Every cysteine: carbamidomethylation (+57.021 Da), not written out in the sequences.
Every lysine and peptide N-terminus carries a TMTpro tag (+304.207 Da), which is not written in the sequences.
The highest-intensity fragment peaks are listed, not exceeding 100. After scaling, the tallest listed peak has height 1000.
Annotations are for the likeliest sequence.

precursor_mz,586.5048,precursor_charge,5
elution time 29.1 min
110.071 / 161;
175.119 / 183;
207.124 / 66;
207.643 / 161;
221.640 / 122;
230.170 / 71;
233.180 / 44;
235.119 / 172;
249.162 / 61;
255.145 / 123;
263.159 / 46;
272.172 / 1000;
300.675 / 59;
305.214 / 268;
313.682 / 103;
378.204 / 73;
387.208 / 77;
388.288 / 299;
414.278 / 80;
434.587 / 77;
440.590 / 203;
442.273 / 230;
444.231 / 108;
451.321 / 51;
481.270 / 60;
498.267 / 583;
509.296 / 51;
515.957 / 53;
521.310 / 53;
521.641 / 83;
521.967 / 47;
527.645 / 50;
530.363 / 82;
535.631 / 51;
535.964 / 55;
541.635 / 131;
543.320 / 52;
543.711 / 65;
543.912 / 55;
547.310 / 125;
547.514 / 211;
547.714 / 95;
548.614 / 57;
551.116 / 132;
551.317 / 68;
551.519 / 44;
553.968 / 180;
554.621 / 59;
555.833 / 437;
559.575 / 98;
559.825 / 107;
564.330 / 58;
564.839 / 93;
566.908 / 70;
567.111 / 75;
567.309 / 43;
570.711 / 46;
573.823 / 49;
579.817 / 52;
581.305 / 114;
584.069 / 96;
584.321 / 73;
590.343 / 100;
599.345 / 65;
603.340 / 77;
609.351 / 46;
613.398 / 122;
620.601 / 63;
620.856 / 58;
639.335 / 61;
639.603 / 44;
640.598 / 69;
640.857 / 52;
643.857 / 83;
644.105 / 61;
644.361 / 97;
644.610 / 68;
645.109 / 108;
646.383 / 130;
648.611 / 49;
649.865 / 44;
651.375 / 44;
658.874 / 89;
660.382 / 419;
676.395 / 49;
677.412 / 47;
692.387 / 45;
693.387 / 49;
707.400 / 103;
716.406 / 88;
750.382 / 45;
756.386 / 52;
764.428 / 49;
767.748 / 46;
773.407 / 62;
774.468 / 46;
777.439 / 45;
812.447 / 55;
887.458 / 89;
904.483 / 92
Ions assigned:
272.172 y2
498.267 y4
555.833 y7-98(2+)
660.382 b6(2+)
305.214 cleaved tag
442.273 b1
440.590 b6(3+)
175.119 y1
235.119 internal PH
110.071 immonium H
255.145 y2-17
221.640 b1(2+)
581.305 y5-98
444.231 b5(2+)
313.682 b3-18(2+)
887.458 b5
530.363 internal KP
414.278 a1
387.208 b4(2+)
567.111 precursor-98(5+) iso1
378.204 b4-18(2+)
566.908 precursor-98(5+)
207.124 internal PH-28
773.407 b4
639.335 y8-98(2+)
756.386 y10-98(2+)
543.320 b2
676.395 internal ENK
263.159 b2-18(2+)
777.439 b8(2+)
651.375 b6-18(2+)
567.309 precursor-98(5+) iso2
Proposed peptide: HTTENKPHS[+79.9663]PKT[+79.9663]PEPR (confident)
PTMs: phosphorylation on S9 and phosphorylation on T12; Elemental formula: C103[13C]21H203N29[15N]6O41P2; Precursor error: -0.0 ppm; Bonds covered: 9 of 15; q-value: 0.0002; Order not fixed by the main ion series: T3-E4, P7-H8, S9-T12, P13-E14

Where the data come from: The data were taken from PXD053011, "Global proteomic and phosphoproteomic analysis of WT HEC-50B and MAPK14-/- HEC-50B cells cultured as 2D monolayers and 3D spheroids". The sample analysed here came from Homo sapiens. The study asks how 3D spheroid culture, which mimics malignant peritoneal effusion, changes the proteome and phosphoproteome of high grade endometrial carcinoma cells, and whether the kinase MAPK14 (p38a) is needed for these changes. Wild type and MAPK14 knockout HEC-50B cells were grown as 2D monolayers or 3D spheroids for 12 days in biological triplicate, then TMTpro 16plex labelled and pooled. These runs are the phosphopeptide-enriched fractions of the pooled plex. Conditions of this sample: strain: HEC-50B; material: cells; time: 12 days culture; extract: phosphopeptides (Fe-NTA enrichment); mixed conditions: wild type and MAPK14 knockout, 2D monolayer and 3D spheroid; fraction: 1. Digestion of the proteins employed trypsin. These are HCD spectra acquired on Orbitrap Exploris 480.